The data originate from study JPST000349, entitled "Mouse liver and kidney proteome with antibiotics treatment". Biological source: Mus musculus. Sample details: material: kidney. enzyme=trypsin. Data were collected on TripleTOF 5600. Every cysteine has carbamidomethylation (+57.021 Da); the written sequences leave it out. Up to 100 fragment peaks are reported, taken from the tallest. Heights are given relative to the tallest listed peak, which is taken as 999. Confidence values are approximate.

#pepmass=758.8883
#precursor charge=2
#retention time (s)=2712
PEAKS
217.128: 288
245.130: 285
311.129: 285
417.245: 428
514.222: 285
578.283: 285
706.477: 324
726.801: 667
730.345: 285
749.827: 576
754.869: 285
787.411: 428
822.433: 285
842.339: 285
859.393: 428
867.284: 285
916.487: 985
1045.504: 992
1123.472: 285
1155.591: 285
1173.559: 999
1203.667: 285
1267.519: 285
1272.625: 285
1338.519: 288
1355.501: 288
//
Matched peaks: y3 = 417.245, y6 = 787.411, y7 = 916.487, y8 = 1045.504, y9 = 1173.559, y10 = 1272.625, b2 = 245.130, b6 = 730.345, b7 = 859.393, y9-H2O(2+) = 578.283, b7-NH3 = 842.339
Possible peptides:
1. MLVQEEELQEIR [near certain, 99%]
Formula: C64H109N17O23S
Explained intensity: 53%
Bond coverage: 7 of 11
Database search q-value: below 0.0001
Residues whose order the peaks leave open: M1-L2, L8-Q9, E10-R12